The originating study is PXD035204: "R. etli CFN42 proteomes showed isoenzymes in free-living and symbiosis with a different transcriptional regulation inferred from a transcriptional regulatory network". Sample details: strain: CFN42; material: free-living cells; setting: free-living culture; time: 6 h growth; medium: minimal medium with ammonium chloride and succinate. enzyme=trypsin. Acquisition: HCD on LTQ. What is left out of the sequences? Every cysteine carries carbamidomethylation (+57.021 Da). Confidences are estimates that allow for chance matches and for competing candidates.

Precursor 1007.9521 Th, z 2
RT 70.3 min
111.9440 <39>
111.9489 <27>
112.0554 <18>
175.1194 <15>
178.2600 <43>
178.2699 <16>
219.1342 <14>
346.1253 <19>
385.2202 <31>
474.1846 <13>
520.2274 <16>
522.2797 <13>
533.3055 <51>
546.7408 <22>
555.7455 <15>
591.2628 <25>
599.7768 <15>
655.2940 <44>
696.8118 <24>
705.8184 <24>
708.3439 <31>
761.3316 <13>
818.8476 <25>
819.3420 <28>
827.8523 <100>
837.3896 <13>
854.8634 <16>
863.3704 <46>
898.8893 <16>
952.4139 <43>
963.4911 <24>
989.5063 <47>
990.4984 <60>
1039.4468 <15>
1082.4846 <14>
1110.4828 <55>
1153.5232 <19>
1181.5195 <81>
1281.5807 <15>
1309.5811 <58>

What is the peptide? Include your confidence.
RLDHADEDSAAQTEDAASL
Certainty: secure, 99%

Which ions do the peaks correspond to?
m/z 219.1342: y2
m/z 346.1253: TED internal
m/z 385.2202: b3
m/z 474.1846: QTED internal
m/z 520.2274: b9^2
m/z 522.2797: b4
m/z 546.7408: b10-H2O^2
m/z 555.7455: b10^2
m/z 591.2628: b11^2
m/z 655.2940: b12^2
m/z 696.8118: b13-H2O^2
m/z 705.8184: b13^2
m/z 708.3439: b6
m/z 761.3316: b14-H2O^2
m/z 818.8476: b15-H2O^2
m/z 819.3420: b15-NH3^2
m/z 827.8523: b15^2
m/z 837.3896: b7
m/z 854.8634: b16-NH3^2
m/z 863.3704: b16^2
m/z 898.8893: b17^2
m/z 952.4139: b8
m/z 1039.4468: b9
m/z 1082.4846: a10
m/z 1110.4828: b10
m/z 1153.5232: a11
m/z 1181.5195: b11
m/z 1281.5807: a12
m/z 1309.5811: b12

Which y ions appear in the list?
y2.

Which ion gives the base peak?
m/z 827.8523 corresponds to b15^2, i.e. the first 15 residues (RLDHADEDSAAQTED), charge 2+.

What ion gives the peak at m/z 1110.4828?
That's b10 at m/z 1110.4828, in other words the first 10 residues (RLDHADEDSA), charge 1+.